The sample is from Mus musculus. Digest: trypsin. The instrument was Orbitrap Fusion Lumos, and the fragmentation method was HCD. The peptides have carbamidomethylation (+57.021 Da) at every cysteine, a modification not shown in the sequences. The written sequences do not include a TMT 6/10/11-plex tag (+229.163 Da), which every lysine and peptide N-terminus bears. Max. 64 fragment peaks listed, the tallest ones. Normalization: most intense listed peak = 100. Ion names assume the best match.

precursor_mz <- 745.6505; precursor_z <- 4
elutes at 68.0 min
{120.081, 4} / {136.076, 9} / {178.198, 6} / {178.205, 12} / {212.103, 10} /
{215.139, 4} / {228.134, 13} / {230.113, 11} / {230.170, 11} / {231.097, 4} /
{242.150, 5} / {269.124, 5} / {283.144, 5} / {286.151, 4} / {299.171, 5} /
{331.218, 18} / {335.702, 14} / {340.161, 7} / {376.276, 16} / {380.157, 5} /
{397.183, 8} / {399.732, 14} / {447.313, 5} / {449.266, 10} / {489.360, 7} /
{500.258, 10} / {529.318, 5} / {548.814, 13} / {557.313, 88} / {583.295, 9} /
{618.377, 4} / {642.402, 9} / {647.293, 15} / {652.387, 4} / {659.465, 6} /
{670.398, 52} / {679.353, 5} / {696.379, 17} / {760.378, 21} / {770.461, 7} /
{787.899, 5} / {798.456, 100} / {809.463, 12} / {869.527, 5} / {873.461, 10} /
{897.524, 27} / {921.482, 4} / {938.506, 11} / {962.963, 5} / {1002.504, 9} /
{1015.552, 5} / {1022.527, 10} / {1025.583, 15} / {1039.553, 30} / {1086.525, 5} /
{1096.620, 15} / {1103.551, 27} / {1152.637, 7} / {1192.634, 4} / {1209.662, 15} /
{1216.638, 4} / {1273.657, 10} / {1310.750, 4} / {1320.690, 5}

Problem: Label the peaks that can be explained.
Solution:
* 230.113 = y2+
* 500.258 = y4+
* 647.293 = y5+
* 760.378 = y6+
* 873.461 = y7+
* 1002.504 = y8+
* 1103.551 = y9+
* 1216.638 = y10+
* 1273.657 = y11+
* 331.218 = b1+
* 557.313 = b3+
* 670.398 = b4+
* 798.456 = b5+
* 897.524 = b6+
* 1025.583 = b7+
* 1096.620 = b8+
* 1310.750 = b10+
* 212.103 = y2-H2O+
* 583.295 = y5-CH4SO+
* 696.379 = y6-CH4SO+
* 809.463 = y7-CH4SO+
* 938.506 = y8-CH4SO+
* 1039.553 = y9-CH4SO+
* 1086.525 = y9-NH3+
* 1152.637 = y10-CH4SO+
* 1209.662 = y11-CH4SO+
* 652.387 = b4-H2O+
* 529.318 = a3+
* 642.402 = a4+
* 770.461 = a5+
* 869.527 = a6+
* 215.139 = int. LT
* 228.134 = int. QV
* 231.097 = int. TE
* 242.150 = int. IQ
* 269.124 = int. GPN
* 299.171 = int. VQA
* 340.161 = int. PNQ
* 397.183 = int. GPNQ
* 230.170 = intact tag

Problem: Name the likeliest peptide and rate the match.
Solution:
- TPEIQVQALTGPNQGITEILM[+15.9949]NRPN	99%

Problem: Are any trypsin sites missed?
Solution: The peptide contains none.

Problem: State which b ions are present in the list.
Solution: b1, b3, b4, b5, b6, b7, b8 and b10.

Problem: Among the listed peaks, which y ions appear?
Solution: y2, y4, y5, y6, y7, y8, y9, y10 and y11.